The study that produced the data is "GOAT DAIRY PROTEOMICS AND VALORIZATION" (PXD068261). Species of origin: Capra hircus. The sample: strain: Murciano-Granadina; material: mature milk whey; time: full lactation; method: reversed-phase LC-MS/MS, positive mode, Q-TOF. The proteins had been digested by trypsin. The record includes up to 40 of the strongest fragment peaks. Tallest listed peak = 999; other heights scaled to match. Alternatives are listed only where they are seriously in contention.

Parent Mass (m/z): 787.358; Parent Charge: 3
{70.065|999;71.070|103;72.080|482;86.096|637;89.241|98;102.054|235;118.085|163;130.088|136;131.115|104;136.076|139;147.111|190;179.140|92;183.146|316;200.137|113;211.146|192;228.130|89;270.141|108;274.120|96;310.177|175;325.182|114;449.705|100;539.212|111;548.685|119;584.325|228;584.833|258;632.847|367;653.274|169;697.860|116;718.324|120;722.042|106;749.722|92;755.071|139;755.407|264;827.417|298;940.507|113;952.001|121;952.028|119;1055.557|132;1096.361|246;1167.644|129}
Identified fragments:
y1+: 147.111
y2+: 310.177
y6+: 827.417
y7+: 940.507
y9+: 1167.644
y9++: 584.325
y10++: 632.847
b9+: 1096.361
b9++: 548.685
y1-NH3+: 130.088
b6-H3PO4+: 653.274
b13-H3PO4++: 718.324
P immonium: 70.065
V immonium: 72.080
L/I immonium: 86.096
E immonium: 102.054
Y immonium: 136.076
P immonium isotope: 71.070
Top candidate: MEHVS[Phospho]SSEEPINIFQEIYK
Estimated probability: 0.45
Not ruled out: MEHVSS[Phospho]SEEPINIFQEIYK - 0.25; MEHVSSS[Phospho]EEPINIFQEIYK - 0.15
The doubt is over which residue is modified.
Source protein: Alpha-S2-casein (CSN1S2, P33049); Measured neutral mass: 2359.052 Da